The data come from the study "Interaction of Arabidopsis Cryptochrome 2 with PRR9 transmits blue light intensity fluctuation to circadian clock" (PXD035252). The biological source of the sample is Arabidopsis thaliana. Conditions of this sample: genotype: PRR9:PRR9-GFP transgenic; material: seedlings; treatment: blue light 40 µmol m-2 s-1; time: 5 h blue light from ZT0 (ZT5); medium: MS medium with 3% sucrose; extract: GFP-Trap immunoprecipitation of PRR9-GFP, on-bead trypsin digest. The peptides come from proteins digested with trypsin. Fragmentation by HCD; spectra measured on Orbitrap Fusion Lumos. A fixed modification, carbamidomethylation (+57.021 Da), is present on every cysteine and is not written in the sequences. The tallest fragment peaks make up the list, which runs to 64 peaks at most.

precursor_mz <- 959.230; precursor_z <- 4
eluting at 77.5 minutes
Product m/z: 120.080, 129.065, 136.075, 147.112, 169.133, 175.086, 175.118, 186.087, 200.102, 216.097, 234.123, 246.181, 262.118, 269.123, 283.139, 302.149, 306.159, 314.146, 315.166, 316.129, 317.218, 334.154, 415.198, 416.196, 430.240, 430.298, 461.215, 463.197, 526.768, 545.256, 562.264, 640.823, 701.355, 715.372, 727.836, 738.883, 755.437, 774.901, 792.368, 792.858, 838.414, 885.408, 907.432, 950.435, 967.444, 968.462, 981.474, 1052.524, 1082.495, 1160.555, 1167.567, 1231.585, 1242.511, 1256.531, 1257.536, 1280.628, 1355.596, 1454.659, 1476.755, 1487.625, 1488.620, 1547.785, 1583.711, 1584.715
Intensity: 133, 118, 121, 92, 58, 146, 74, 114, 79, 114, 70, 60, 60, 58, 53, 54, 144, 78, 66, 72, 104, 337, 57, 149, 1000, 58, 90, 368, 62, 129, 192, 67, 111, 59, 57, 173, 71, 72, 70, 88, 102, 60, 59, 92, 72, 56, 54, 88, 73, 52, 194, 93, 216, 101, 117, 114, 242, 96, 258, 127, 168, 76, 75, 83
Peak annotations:
y1 +K 147.112
y2 +V 246.181
y3 +A 317.218
y4 +I 430.298
y7 +TSH 755.437
y9 +CH 1052.524
y9++ 526.768
y10 +D 1167.567
y11 +L 1280.628
y11++ 640.823
y13 +PV 1476.755
y13++ 738.883
y14 +A 1547.785
b2 +GA 129.065
b3 +A 200.102
b4 +N 314.146
b5 +F 461.215
b6 +T 562.264
b19-NH3++ 968.462
internal-PGQ 283.139
internal-SQV 315.166
F immonium 120.080
Y immonium 136.075
Peptide matches:
1) GAANFTSQVIIM[Oxidation]NHPGQIGNGYAPVLDCHTSHIAVK - fair, 80%
2) GAANFTSQVIIMNHP[Oxidation]GQIGNGYAPVLDCHTSHIAVK - speculative, 10%
3) something else - speculative, 10%